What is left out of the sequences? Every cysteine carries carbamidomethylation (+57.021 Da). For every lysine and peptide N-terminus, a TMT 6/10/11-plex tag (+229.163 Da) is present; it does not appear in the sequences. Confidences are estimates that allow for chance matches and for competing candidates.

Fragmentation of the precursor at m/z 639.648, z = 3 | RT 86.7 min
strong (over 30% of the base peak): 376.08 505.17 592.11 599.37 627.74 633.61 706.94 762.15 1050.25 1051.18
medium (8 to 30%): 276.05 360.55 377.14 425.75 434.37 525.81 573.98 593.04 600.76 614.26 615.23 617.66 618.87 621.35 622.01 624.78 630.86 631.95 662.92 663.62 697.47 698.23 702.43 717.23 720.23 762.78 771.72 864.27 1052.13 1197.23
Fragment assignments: y4++ = 360.55 | y1 = 376.08 | y1 M+1 = 377.14 | y5++ = 434.37 | y2 = 505.17 | b8++ = 525.81 | y3 = 592.11 | y3 M+1 = 593.04 | b9++ = 599.37 | y8++ = 600.76 | prec-H2O+++ = 633.61 | b10++ = 663.62 | b11++ = 706.94 | b5 = 717.23 | y4 = 720.23 | b12-H2O++ = 762.15 | b6 = 864.27 | b8 = 1050.25 | b8 M+1 = 1051.18 | b9 = 1197.23
Possible sequences:
  EGADDFGEFQSEK (prob. 0.99)
Modifications: only the fixed ones; Chemical formula: C78[13C]8H127N17[15N]2O30; Monoisotopic mass: 1915.9205 Da; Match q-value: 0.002; Source protein: Synergin gamma (Synrg, Q5SV85); Protein positions: 1011-1023; Taxon: Mus musculus

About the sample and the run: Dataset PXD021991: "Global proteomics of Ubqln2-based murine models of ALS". Species in the dataset: Homo sapiens and Mus musculus. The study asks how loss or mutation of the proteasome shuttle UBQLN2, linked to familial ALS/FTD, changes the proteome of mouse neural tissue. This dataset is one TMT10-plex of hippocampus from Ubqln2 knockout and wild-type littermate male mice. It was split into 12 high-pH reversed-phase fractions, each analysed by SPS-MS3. Conditions of this sample: material: hippocampus; tmt channels: Ubqln2 knockout and wild type littermates mixed; method: TMT10-plex SPS-MS3, Orbitrap Fusion; fraction: 5. Digestion was done with trypsin. Fragmentation | CID. Low-resolution MS/MS; allow 0.5 m/z on fragment masses.